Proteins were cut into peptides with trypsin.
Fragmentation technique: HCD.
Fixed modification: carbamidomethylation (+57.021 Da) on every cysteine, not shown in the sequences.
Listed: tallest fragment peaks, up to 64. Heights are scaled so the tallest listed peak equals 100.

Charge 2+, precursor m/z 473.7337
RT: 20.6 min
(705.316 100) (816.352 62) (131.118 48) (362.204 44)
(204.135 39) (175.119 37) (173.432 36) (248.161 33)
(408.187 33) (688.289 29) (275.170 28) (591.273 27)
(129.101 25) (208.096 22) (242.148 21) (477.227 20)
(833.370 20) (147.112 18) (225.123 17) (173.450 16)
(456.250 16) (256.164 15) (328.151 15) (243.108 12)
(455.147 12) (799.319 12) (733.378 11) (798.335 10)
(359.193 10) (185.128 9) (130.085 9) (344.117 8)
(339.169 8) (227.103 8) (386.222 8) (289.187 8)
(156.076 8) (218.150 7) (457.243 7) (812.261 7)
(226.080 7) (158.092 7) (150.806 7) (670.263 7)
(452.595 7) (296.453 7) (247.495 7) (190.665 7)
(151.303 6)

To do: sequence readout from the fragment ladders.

Neutral mass 945.453 Da (precursor m/z 473.7337, 2+).

y-ion series, C-terminus onward, starting at 19.018 (water plus a proton):
y1 147.112: +128.094 = K
y2 204.135: +57.023 = G
y3 275.170: +71.035 = A
y4 362.204: +87.034 = S
y5 477.227: +115.023 = D
y6 591.273: +114.046 = N
y7 705.316: +114.043 = N
y8 833.370: +128.054 = Q
Whole peptide (MH+) minus the last y ion: 113.09 = L/I

This spectrum was matched to LQNNDSAGK, which has a computed mass of 945.452 Da. Caveat: nothing in these steps tells L from I.

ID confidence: confident
Fragment annotation: 129.10: y1-18 | 130.09: y1-17 | 147.11: y1 | 204.14: y2 | 225.12: b2-17 | 242.15: b2 | 243.11: internal QN | 275.17: y3 | 339.17: b3-17 | 344.12: internal NND | 362.20: y4 | 408.19: y8-18(2+) | 477.23: y5 | 591.27: y6 | 688.29: y7-17 | 705.32: y7 | 816.35: y8-17 | 833.37: y8